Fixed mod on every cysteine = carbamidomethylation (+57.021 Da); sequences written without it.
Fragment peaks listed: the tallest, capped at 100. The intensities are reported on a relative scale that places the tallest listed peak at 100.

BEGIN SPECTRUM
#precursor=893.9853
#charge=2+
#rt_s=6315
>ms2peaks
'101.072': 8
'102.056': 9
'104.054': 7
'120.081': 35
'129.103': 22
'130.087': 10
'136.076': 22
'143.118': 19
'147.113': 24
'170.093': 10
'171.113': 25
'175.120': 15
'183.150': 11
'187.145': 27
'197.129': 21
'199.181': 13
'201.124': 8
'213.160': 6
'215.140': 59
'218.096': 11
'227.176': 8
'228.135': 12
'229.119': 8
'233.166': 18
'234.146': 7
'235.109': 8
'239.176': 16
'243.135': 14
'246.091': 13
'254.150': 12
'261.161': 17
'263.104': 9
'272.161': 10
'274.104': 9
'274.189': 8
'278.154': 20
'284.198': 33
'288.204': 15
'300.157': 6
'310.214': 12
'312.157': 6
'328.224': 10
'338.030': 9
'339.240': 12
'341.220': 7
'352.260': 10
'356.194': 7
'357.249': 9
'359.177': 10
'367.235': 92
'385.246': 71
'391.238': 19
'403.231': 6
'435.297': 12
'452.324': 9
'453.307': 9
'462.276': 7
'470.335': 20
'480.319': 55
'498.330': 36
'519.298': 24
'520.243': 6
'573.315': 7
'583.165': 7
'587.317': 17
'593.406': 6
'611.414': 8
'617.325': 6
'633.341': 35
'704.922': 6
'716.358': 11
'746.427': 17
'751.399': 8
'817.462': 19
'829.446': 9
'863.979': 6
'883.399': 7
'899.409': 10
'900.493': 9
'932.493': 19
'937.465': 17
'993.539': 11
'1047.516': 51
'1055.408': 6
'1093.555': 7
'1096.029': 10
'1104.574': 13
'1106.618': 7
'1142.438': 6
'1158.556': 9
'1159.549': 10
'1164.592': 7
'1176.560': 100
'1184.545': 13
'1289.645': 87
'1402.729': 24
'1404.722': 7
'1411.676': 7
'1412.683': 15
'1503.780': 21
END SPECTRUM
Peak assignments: {"immonium E": 102.056, "immonium M": 104.054, "y(1)-H2O": 129.103, "y(1)-NH3": 130.087, "a(2)": 143.118, "y(1)": 147.113, "b(2)": 171.113, "int IT-CO": 187.145, "int IT-H2O": 197.129, "int LI-CO": 199.181, "int IT": 215.140, "int LI": 227.176, "int LN": 228.135, "int IE": 243.135, "y(2)": 278.154, "b(3)": 284.198, "int DAL": 300.157, "int LIT-H2O": 310.214, "int LIT": 328.224, "int ALNG": 356.194, "a(4)": 357.249, "b(4)-H2O": 367.235, "b(4)": 385.246, "y(3)": 391.238, "y(4)": 462.276, "a(5)": 470.335, "b(5)-H2O": 480.319, "b(5)": 498.330, "y(5)": 519.298, "b(6)-H2O": 593.406, "b(6)": 611.414, "y(6)": 633.341, "y(7)": 746.427, "y(8)": 817.462, "y(9)": 932.493, "y(10)": 1047.516, "y(11)-H2O": 1158.556, "y(11)": 1176.560, "y(12)": 1289.645, "y(13)": 1402.729, "y(14)": 1503.780}
Best hit: GLITLIEDDALNGAIMK
Probability correct: 99%
Bond coverage: 15 of 16
Protein match: 15-hydroxyprostaglandin dehydrogenase [NAD(+)] (HPGD, P15428)
Neutral mass: 1785.956 Da
Order not fixed by the main ion series: G1-L2

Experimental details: The specimen is from Homo sapiens. Sample conditions: material: bladder tissue; method: LC-MS/MS, Q Exactive HF. The fragmentation method was HCD.